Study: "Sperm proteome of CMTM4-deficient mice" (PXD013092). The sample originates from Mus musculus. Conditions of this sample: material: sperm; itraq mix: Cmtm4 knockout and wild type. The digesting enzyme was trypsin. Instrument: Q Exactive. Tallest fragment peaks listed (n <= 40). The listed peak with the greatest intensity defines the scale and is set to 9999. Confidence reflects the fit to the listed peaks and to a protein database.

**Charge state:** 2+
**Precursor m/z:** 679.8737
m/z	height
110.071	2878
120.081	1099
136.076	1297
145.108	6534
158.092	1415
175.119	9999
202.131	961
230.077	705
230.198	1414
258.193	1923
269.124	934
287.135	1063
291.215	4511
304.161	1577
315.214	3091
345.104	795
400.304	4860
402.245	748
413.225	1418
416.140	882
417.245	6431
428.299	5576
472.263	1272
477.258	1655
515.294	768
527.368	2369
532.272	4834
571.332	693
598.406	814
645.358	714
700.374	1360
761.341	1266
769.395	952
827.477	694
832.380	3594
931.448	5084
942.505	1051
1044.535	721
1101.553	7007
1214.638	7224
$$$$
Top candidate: [iTRAQ4plex]-IGIVANDDLER (very strong)
Modifications: an iTRAQ 4-plex tag on the N-terminus; Monoisotopic mass: 1357.7323 Da; Matched intensity: 72%; Backbone bonds with an ion: 9 of 10; Protein: Neuroblastoma amplified sequence (Nbas, E9Q411); Location: 1456-1466; Observed mass: 1357.733 Da
Assignments: 175.119 [y1], 1101.553 [y10], 145.108 [tag ion], 417.245 [y3], 428.299 [b3], 931.448 [y8], 400.304 [a3], 532.272 [y4], 832.380 [y7], 315.214 [b2], 527.368 [b4], 258.193 [b1], 304.161 [y2], 158.092 [y1-NH3], 230.198 [a1], 761.341 [y6], 287.135 [y2-NH3], 942.505 [b8], 416.140 [internal-ANDD], 598.406 [b5], 345.104 [internal-NDD], 1044.535 [y9], 230.077 [internal-ND], 827.477 [b7]